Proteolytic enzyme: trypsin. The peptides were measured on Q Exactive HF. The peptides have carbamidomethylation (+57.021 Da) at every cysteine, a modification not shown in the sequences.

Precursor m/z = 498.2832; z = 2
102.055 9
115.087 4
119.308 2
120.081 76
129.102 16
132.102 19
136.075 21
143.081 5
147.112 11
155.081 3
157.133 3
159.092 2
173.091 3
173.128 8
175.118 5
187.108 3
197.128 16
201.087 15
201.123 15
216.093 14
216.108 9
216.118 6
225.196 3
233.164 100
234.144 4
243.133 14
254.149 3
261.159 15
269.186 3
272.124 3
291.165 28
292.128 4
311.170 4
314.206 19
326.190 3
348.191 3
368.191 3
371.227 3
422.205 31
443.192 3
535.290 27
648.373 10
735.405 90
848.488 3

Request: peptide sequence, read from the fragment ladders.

At charge 2+, a precursor m/z of 498.2832 gives a neutral mass of 994.552 Da.

y ions: C-terminus first, starting mass water plus a proton (19.018):
y1 147.112: +128.094 = K
y2 234.144: +87.032 = S
y3 291.165: +57.021 = G
y4 422.205: +131.040 = M
y5 535.290: +113.085 = L/I
y6 648.373: +113.083 = L/I
y7 735.405: +87.032 = S
y8 848.488: +113.083 = L/I
Subtracting the last y ion from MH+: 147.07 = F

Beginning at a proton (1.007), read the b ions from the N-terminus:
b2 261.159: +260.152 = a gap that may be F + L/I (this step gives no order)
b3 348.191: +87.032 = S

The matched sequence, FISILMGSK, has a theoretical mass of 994.552 Da. The masses do not tell L from I, so that choice is not read from the ladders.

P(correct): 0.99
Labelled peaks:
| m/z | ion |
|---|---|
| 233.164 | a2 |
| 735.405 | y7 |
| 120.081 | imm. F |
| 422.205 | y4 |
| 291.165 | y3 |
| 535.290 | y5 |
| 314.206 | internal-ISI |
| 129.102 | y1-H2O |
| 261.159 | b2 |
| 201.123 | internal-IS |
| 147.112 | y1 |
| 648.373 | y6 |
| 173.128 | internal-IS-CO |
| 234.144 | y2 |
| 848.488 | y8 |
| 348.191 | b3 |